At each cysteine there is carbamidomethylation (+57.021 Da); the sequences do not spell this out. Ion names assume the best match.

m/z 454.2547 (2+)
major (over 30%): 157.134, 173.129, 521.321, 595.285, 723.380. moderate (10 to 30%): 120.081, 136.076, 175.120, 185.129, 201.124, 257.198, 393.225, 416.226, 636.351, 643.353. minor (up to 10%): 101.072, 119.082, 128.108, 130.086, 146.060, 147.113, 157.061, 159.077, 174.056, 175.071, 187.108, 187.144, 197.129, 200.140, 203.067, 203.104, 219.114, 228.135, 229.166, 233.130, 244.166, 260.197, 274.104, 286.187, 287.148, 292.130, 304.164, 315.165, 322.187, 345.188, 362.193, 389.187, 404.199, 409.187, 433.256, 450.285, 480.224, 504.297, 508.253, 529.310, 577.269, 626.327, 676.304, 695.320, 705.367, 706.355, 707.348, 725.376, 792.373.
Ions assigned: y1 = 147.113, y3 = 450.285, y4 = 521.321, y5 = 636.351, y6 = 723.380, y6++ = 362.193, b2 = 185.129, y1-NH3 = 130.086, y2-NH3 = 286.187, y3-NH3 = 433.256, y4-NH3 = 504.297, y6-H2O = 705.367, y6-NH3 = 706.355, a2 = 157.134, a3 = 244.166, int(IS-CO) = 173.129, int(SD-CO) = 175.071, int(IS) = 201.124, int(SD) = 203.067, int(AF) = 219.114, int(SDA) = 274.104, Imm-F = 120.081
Best hit: AISDAFRK - high
Modifications: none | Molecular formula: C40H66N12O12 | Error: +2.8 ppm | Intensity explained: 56% | Protein match: Ion-translocating oxidoreductase complex subunit C (rnfC, A0AA87NSQ2) | Protein positions: 279-286 | Measured neutral mass: 906.495 Da | Order not fixed by the main ion series: A1-I2, F6-R7

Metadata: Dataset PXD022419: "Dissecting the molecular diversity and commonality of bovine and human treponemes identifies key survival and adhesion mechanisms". Conditions of this sample: organism: Treponema sp. T19; material: cell pellet. The proteins had been digested by trypsin. Spectra were acquired on Q Exactive.